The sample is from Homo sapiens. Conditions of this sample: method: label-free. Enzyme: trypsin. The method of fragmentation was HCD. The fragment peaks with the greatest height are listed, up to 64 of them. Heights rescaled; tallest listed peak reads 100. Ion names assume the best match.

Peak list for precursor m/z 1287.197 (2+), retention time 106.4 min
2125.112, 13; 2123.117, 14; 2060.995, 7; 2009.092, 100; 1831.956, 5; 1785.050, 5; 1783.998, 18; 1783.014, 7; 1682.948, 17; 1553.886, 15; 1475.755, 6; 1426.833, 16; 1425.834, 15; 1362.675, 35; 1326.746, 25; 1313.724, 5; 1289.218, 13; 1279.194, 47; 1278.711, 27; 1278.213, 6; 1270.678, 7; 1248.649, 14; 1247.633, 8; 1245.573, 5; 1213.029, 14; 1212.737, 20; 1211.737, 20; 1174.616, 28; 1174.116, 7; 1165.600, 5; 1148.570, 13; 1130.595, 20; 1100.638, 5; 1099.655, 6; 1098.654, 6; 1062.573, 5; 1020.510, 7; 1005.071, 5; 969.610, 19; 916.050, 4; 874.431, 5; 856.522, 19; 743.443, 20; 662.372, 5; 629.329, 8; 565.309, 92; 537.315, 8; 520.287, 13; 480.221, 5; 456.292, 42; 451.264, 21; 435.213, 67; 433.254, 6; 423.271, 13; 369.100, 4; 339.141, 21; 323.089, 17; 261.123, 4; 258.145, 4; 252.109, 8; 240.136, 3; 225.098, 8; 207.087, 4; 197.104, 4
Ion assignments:
- y4, 456.292
- y7 +SSL, 743.443
- y8 +L, 856.522
- y9 +I, 969.610
- y10 +E, 1098.654
- y11 +I, 1211.737
- y12 +D, 1326.746
- y13 +V, 1425.834
- y14 +Q, 1553.886
- y16 +TQ, 1783.014
- y18 +PE, 2009.092
- y19 +N, 2123.117
- y20^2 +H, 1130.595
- y21^2 +S, 1174.116
- b4, 451.264
- b5 +N, 565.309
- b6 +P, 662.372
- b9 +ETQ, 1020.510
- b10 +Q, 1148.570
- b11 +V, 1247.633
- b12 +D, 1362.675
- b13 +I, 1475.755
- y21-NH3^2, 1165.600
- b4-H2O, 433.254
- b8-H2O, 874.431
- a4, 423.271
- a5, 537.315
- parent-H2O^2, 1278.213
- internal SH-CO, 197.104
- internal SH-H2O, 207.087
- internal SH, 225.098
- internal HN, 252.109
- internal SHN, 339.141
- y10 iso1, 1099.655
- y11 iso1, 1212.737
- y13 iso1, 1426.833
Best candidate: ILSHNPETQQVDIEILSSLPALR, 99%
Elemental formula: C113H189N31O37
Bond coverage: 15 of 22
Protein match: Coilin (COIL, P38432)
Protein's organism: Homo sapiens
Neutral mass: 2572.379 Da